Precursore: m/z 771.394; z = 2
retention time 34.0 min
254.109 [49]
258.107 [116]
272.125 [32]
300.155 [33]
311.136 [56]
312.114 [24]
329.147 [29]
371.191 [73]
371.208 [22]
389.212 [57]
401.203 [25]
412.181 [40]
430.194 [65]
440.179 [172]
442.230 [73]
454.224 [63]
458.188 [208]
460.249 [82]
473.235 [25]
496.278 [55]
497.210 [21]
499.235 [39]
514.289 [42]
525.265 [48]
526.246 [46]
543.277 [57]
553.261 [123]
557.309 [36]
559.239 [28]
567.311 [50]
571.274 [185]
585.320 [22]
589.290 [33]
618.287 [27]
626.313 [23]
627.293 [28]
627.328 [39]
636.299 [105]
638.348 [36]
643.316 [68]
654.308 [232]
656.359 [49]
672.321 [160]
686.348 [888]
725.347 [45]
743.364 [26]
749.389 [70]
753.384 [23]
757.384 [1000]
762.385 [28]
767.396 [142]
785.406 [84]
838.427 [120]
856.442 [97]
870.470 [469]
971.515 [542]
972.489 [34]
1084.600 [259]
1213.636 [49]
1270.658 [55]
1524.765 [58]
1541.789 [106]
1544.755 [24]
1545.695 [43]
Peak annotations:
y3+ +VDR: 389.212
y4+ +A: 460.249
y5+ +E: 589.290
y6+ +P: 686.348
y7+ +A: 757.384
y8+ +I: 870.470
y9+ +T: 971.515
y10+ +L: 1084.600
y11+ +E: 1213.636
y12+ +G: 1270.658
b3+ +EAA: 272.125
b4+ +G: 329.147
b5+ +E: 458.188
b6+ +L: 571.274
b7+ +T: 672.321
b8+ +I: 785.406
b9+ +A: 856.442
y3-H2O+: 371.208
y12-NH3++: 627.328
b4-H2O+: 311.136
b5-H2O+: 440.179
b6-H2O+: 553.261
b7-H2O+: 654.308
b8-H2O+: 767.396
b9-H2O+: 838.427
a5+: 430.194
a6+: 543.277
precursor-H2O++: 762.385
precursor+: 1541.789
internal AGE: 258.107
internal GEL: 300.155
internal AGEL: 371.191
internal GELT: 401.203
Best hit: EAAGELTIAPEAVDR (0.99)
Formula: C65H108N18O25 | Share of listed intensity explained: 81% | Backbone bonds with an ion: 10 of 14 | Source protein: Peptidase, M16 family (CCNA_02721, A0A0H3CCX1) | Protein's organism: Caulobacter vibrioides | Measured neutral mass: 1540.773 Da | Residues whose order the peaks leave open: E1-A3, V13-R15

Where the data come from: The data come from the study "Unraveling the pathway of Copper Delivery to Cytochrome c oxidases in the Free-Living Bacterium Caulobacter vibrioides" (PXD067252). The sample originates from Caulobacter vibrioides NA1000. The sample: strain: NA1000; material: whole cells. enzyme=trypsin. The instrument used was timsTOF Pro.